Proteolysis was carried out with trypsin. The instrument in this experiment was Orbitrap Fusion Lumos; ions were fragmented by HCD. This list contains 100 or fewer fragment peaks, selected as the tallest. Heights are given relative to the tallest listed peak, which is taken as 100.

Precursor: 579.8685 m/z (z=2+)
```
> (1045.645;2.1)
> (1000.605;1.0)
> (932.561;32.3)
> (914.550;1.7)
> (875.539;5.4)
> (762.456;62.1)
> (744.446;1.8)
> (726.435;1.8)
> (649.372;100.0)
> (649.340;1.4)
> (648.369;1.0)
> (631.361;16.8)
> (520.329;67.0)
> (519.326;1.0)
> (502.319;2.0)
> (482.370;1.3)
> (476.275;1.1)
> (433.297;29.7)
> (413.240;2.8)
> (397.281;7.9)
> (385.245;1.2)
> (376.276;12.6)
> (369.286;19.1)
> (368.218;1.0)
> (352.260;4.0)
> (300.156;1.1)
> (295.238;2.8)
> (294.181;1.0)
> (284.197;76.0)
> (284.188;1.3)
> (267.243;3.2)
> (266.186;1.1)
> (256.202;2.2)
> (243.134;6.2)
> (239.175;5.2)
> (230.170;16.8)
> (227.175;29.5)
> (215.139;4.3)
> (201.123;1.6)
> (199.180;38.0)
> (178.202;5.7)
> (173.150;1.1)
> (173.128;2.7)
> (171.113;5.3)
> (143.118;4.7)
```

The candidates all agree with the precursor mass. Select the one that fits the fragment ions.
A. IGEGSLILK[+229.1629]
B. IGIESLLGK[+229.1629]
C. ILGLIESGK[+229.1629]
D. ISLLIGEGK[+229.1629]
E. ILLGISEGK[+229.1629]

Option C, ILGLIESGK[+229.1629].

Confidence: 0.99
Ions assigned:
- y1, 376.276
- y2, 433.297
- y3, 520.329
- y4, 649.372
- y5, 762.456
- y6, 875.539
- y7, 932.561
- y8, 1045.645
- b2, 227.175
- b3, 284.197
- b4, 397.281
- b7, 726.435
- y3-H2O, 502.319
- y4-H2O, 631.361
- y5-H2O, 744.446
- y7-H2O, 914.550
- b3-H2O, 266.186
- a2, 199.180
- a3, 256.202
- a4, 369.286
- internal LG-CO, 143.118
- internal LG, 171.113
- internal IE-CO, 215.139
- internal IE, 243.134
- internal GLIE, 413.240
- cleaved tag, 230.170